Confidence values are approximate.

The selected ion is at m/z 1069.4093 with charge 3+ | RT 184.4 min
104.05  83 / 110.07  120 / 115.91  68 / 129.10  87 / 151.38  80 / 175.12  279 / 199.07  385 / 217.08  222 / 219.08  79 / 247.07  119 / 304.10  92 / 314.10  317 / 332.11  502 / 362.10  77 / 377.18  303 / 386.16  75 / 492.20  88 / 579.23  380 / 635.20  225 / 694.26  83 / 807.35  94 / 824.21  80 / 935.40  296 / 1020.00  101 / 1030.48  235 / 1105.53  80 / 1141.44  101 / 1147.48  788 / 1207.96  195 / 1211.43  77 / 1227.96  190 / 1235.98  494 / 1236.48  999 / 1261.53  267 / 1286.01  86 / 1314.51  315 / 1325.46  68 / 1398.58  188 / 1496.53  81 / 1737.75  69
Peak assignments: {"y1 +R": 175.12, "y3 +SD": 377.18, "y4 +D": 492.20, "y5 +S": 579.23, "y6 +D": 694.26, "y7 +L": 807.35, "y8 +Q": 935.40, "y10 +PD": 1147.48, "y11 +N": 1261.53, "y12 +H": 1398.58, "y15 +PLE": 1737.75, "y20^2": 1207.96, "b2 +TD": 217.08, "b2-18": 199.07, "internal-DM-28": 219.08, "internal-DM": 247.07, "internal-MDG": 304.10, "internal-DMD": 362.10, "M immonium": 104.05, "H immonium": 110.07}
Best hit: TDMDGVGDQC[+57.0215]DNC[+57.0215]PLEHNPDQLDSDSDR picked at isotope +1 50%; TDMDGVGDQC[+57.0215]DN[+0.9840]C[+57.0215]PLEHNPDQLDSDSDR 25%; TDMDGVGDQ[+0.9840]C[+57.0215]DNC[+57.0215]PLEHNPDQLDSDSDR 15%
Protein: Thrombospondin-1 (THBS1, P07996)
Position in protein: 824-851
Species: Homo sapiens

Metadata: The sample material stems from Homo sapiens. Conditions of this sample: strain: HCT116; material: cells; medium: SILAC RPMI 1640 with dialysed fetal bovine serum; extract: TiO2 phosphopeptide enrichment; method: triple SILAC, Q Exactive DDA Top10 phosphoproteome. Fragmentation | HCD.